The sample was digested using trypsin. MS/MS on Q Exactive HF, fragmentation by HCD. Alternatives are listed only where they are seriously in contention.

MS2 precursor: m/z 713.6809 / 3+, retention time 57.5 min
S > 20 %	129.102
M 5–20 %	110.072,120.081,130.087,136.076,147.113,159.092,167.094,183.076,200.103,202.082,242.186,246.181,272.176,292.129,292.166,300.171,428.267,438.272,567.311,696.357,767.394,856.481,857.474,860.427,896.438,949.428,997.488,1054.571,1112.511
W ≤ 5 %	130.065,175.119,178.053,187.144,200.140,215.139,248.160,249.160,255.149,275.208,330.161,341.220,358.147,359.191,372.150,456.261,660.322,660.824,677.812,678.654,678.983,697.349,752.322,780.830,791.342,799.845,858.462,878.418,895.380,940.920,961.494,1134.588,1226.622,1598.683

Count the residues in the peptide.
17 amino acid residues.

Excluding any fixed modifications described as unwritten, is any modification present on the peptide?
No reportable modification.

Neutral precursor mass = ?
It is 2138.021 Da, since (m/z − 1.00728) × 3 gives that value.

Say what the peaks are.
y1 = 147.113, y2 = 275.208, y3 = 438.272, y4 = 567.311, y5 = 696.357, y6 = 767.394, y7 = 896.438, y8 = 997.488, y9 = 1112.511, y11++ = 677.812, y13 = 1598.683, y13++ = 799.845, y15++ = 949.428, b2 = 242.186, b3 = 428.267, y1-H2O = 129.102, y1-NH3 = 130.087, y7-H2O = 878.418, y15-NH3++ = 940.920, Imm-Y = 136.076, Imm-W = 159.092

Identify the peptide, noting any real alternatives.
IKWLEDNQDTEAEEYKK
Conf.: 99%

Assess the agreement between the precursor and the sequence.
The calculated value is m/z 713.6795, and the resulting error is +1.9 ppm.

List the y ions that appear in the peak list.
y1, y2, y3, y4, y5, y6, y7, y8, y9, y11, y13 and y15.

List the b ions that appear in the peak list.
b2 and b3.

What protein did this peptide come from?
Heat shock protein 70 (GEV33_013191, A0A8J6H8C6), residues 340 to 356.